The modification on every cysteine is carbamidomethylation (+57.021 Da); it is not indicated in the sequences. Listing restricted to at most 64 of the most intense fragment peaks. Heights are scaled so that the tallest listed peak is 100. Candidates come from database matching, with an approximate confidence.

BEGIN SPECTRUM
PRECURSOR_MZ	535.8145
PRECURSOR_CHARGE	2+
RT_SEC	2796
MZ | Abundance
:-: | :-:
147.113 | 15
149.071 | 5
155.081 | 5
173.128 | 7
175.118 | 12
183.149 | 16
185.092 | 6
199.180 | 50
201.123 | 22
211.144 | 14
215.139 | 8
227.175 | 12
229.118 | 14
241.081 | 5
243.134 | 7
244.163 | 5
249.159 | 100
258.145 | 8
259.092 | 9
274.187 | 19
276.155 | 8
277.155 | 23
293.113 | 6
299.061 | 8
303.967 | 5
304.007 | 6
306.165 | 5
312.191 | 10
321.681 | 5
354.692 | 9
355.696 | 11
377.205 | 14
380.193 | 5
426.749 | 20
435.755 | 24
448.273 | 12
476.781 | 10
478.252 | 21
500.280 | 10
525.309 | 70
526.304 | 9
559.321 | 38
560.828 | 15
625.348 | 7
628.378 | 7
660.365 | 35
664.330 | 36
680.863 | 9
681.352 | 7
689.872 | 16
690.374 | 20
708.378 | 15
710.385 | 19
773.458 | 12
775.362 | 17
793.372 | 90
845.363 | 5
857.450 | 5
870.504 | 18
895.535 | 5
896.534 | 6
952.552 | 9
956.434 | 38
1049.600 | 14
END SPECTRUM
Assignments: 175.118 = y1 +R; 274.187 = y2 +V; 559.321 = y5 +PST; 660.365 = y6 +T; 773.458 = y7 +L; 870.504 = y8 +P; 435.755 = y8++; 201.123 = b2 +LS; 321.681 = y6-H2O++; 426.749 = y8-H2O++; 173.128 = a2
Matches:
1. LSPLTPSTVR | secure, 99%
Mods: none
Calculated mass: 1069.6132 Da
Error: +1.2 ppm
Bond coverage: 6 of 9
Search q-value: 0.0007
From protein: Immunoglobulin superfamily DCC subclass member 4 (IGDCC4, F1MGX7)
Location: 857-866
Order taken from the database: L1-S2, P6-T8
Further peaks fit a co-eluting peptide: IIEEAPGPGIKPEVR [z=3] - 227.175 = b2; 500.280 = y4; 628.378 = y5; 895.535 = y8; 952.552 = y9

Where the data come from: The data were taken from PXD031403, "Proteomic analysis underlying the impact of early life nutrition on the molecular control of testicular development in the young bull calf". Sampled organism(s): Bos taurus. Sample conditions: material: testes parenchyma. The protease used was trypsin. MS instrument: Q Exactive | fragmentation: HCD.